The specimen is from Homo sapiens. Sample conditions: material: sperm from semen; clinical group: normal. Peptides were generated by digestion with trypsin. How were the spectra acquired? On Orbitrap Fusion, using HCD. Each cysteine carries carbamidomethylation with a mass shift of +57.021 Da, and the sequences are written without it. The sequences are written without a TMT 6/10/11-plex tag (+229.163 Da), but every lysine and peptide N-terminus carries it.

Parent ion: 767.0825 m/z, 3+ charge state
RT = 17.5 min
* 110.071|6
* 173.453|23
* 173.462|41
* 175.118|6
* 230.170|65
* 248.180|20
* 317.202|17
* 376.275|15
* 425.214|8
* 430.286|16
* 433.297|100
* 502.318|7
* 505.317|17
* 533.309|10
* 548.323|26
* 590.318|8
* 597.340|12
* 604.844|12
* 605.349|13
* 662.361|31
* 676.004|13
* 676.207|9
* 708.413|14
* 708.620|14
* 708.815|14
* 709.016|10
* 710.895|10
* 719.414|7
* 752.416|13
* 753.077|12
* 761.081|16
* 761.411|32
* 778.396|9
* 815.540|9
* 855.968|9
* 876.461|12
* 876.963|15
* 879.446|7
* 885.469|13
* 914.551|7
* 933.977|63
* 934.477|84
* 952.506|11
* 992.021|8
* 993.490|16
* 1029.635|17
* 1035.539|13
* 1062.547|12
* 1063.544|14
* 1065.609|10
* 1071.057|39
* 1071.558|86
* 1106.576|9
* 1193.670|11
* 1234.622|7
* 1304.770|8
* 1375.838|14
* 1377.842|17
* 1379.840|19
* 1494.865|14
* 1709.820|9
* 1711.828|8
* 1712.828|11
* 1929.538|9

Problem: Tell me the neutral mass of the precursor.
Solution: Evaluating 3 × (m/z − 1.00728) gives 2298.226 Da.

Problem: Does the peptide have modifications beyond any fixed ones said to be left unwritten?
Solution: Yes. Modification(s): deamidation on N12.

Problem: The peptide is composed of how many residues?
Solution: Its length is 14 residues.

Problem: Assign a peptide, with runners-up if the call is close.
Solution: SICSTTNIQCKN(+0.98)GK
Certainty: 0.99

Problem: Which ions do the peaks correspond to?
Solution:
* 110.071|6 unassigned
* 173.453|23 unassigned
* 173.462|41 unassigned
* 175.118|6 unassigned
* 230.170|65 intact tag
* 248.180|20 unassigned
* 317.202|17 b1
* 376.275|15 y1
* 425.214|8 unassigned
* 430.286|16 b2
* 433.297|100 y2
* 502.318|7 unassigned
* 505.317|17 unassigned
* 533.309|10 y5++
* 548.323|26 y3
* 590.318|8 b3
* 597.340|12 y6++
* 604.844|12 unassigned
* 605.349|13 unassigned
* 662.361|31 unassigned
* 676.004|13 unassigned
* 676.207|9 unassigned
* 708.413|14 unassigned
* 708.620|14 unassigned
* 708.815|14 unassigned
* 709.016|10 unassigned
* 710.895|10 y8++
* 719.414|7 unassigned
* 752.416|13 y9-H2O++
* 753.077|12 unassigned
* 761.081|16 p-H2O+++
* 761.411|32 p-NH3+++
* 778.396|9 b5
* 815.540|9 unassigned
* 855.968|9 unassigned
* 876.461|12 b11++
* 876.963|15 b11++ isotope
* 879.446|7 b6
* 885.469|13 unassigned
* 914.551|7 unassigned
* 933.977|63 b12++
* 934.477|84 b12++ isotope
* 952.506|11 unassigned
* 992.021|8 y13++
* 993.490|16 b7
* 1029.635|17 unassigned
* 1035.539|13 unassigned
* 1062.547|12 unassigned
* 1063.544|14 unassigned
* 1065.609|10 y5
* 1071.057|39 unassigned
* 1071.558|86 unassigned
* 1106.576|9 b8
* 1193.670|11 y6
* 1234.622|7 b9
* 1304.770|8 unassigned
* 1375.838|14 unassigned
* 1377.842|17 unassigned
* 1379.840|19 unassigned
* 1494.865|14 unassigned
* 1709.820|9 unassigned
* 1711.828|8 unassigned
* 1712.828|11 unassigned
* 1929.538|9 unassigned

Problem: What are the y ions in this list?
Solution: y1, y2, y3, y5, y6, y8 and y13.

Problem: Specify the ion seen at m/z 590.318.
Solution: m/z 590.318 represents b3, namely the first 3 residues (SIC), charge 1+.

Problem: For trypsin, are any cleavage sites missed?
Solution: Missed after K11; count 1.

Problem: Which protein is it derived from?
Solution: Ribonuclease 4 (RNASE4, P34096), residues 83 to 96.